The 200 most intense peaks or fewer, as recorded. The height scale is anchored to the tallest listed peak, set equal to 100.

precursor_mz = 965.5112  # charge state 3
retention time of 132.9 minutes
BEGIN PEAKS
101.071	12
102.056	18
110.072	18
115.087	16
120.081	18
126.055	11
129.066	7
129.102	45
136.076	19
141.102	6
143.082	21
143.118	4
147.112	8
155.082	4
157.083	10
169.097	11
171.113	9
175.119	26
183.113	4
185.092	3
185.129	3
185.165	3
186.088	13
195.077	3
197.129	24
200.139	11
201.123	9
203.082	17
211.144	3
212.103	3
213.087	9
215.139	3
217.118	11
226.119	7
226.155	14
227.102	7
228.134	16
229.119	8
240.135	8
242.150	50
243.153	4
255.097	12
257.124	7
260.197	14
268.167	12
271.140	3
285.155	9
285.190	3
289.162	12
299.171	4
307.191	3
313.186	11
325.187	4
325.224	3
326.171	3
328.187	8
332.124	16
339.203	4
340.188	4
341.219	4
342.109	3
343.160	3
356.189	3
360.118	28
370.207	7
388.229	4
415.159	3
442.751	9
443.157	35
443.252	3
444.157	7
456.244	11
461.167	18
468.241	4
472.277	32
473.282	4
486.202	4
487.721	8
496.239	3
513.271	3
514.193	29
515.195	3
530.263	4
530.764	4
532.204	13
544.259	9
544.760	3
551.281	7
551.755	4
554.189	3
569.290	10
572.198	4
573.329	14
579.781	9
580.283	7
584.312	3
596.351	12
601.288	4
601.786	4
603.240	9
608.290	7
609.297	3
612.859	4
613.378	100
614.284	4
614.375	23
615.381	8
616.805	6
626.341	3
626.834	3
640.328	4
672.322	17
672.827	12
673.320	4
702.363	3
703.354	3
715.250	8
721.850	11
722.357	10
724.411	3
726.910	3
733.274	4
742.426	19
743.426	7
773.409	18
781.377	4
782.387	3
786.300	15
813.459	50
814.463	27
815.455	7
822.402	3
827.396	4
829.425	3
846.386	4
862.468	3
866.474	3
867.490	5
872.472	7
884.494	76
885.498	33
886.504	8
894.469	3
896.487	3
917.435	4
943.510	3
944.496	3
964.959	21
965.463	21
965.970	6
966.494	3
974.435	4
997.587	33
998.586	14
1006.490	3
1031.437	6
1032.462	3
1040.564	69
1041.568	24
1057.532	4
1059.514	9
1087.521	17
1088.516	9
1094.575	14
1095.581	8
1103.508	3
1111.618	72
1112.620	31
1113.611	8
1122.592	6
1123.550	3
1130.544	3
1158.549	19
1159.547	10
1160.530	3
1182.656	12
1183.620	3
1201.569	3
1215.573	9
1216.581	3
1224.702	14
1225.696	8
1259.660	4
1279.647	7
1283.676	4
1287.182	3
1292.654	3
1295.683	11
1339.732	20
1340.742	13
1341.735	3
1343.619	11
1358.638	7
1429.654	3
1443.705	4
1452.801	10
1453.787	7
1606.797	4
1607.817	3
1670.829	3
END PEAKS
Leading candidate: AAVAGEDGRM[Oxidation]IAGQVLDINLAAEPKVNR
Confidence: very high, 99%
Runners-up: none found
Mods: oxidation on M10
Elemental formula: C122H208N38O41S
Explained intensity: 51%
Bonds covered: 23 of 27
From protein: Heterogeneous nuclear ribonucleoproteins C1/C2 (HNRNPC, P07910)
Protein's organism: Homo sapiens
Measured neutral mass: 2893.512 Da
Fragment assignments: 101.071 is imm. Q, 102.056 is imm. E, 115.087 is a2, 129.066 is int AG, 143.082 is b2, 143.118 is int AV-CO, 171.113 is int AV, 175.119 is y1, 185.129 is int IA, 186.088 is int GQ, 200.139 is int QV-CO, 201.123 is int LD-CO, 226.155 is int PK, 227.102 is int EP, 228.134 is int QV, 229.119 is int LD, 242.150 is b3, 243.153 is b3 13C, 257.124 is int AGQ, 285.155 is int GQV, 285.190 is a4, 289.162 is y2, 299.171 is int NLA, 307.191 is y5^2, 313.186 is b4, 325.224 is int PKV, 328.187 is int VLD, 341.219 is int QVL, 343.160 is int DIN, 370.207 is b5, 388.229 is y3, 442.751 is y8^2, 443.252 is y8^2 13C, 456.244 is int QVLD, 487.721 is b10^2, 544.259 is b11^2, 544.760 is b11^2 13C, 579.781 is b12^2, 580.283 is b12^2 13C, 596.351 is y5-NH3, 608.290 is b13^2, 612.859 is y11^2, 613.378 is y5, 614.284 is b7, 672.322 is b14^2, 672.827 is b14^2 13C, 721.850 is b15^2, 722.357 is b15^2 13C, 724.411 is y6-H2O, 726.910 is y13^2, 742.426 is y6, 743.426 is y6 13C, 813.459 is y7, 814.463 is y7 13C, 827.396 is b9, 866.474 is y8-H2O, 884.494 is y8, 885.498 is y8 13C, 886.504 is y8 13C2, 974.435 is b10, 997.587 is y9, 998.586 is y9 13C, 1087.521 is b11, 1088.516 is b11 13C, 1111.618 is y10, 1112.620 is y10 13C, 1158.549 is b12, 1159.547 is b12 13C, 1215.573 is b13, 1216.581 is b13 13C, 1224.702 is y11, 1225.696 is y11 13C, 1339.732 is y12, 1340.742 is y12 13C, 1341.735 is y12 13C2, 1343.619 is b14, 1452.801 is y13, 1670.829 is b17

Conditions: Organism(s): Homo sapiens. Recorded for this sample: material: peripheral blood mononuclear cells; treatment: inflammatory stimulation plus dexamethasone; extract: nuclear proteins; method: Q Exactive LC-MS/MS. Proteins were subjected to digestion with trypsin. Fragmentation was carried out by HCD.